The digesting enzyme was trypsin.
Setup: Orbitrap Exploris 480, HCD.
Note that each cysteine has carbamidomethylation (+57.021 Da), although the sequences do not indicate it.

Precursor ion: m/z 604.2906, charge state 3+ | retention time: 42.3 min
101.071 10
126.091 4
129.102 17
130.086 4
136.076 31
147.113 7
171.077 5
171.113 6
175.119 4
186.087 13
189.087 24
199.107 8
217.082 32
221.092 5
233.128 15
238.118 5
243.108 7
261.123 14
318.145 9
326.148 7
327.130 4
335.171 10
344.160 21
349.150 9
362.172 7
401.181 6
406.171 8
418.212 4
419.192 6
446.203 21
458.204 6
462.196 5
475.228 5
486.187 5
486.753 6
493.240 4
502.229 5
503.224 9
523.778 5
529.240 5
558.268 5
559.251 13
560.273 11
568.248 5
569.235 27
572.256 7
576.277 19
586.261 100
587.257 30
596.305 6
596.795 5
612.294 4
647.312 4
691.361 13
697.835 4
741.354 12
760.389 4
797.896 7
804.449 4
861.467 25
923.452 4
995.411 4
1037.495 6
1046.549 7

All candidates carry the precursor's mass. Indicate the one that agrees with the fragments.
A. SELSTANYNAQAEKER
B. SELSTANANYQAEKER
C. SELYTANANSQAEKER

B

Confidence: 0.99
Peaks accounted for: 101.071 is imm(Q) | 136.076 is imm(Y) | 175.119 is y1 | 189.087 is a2 | 217.082 is b2 | 647.312 is y11^2 | 697.835 is y12^2 | 741.354 is y13^2 | 760.389 is y6 | 797.896 is y14^2 | 923.452 is y7 | 1037.495 is y8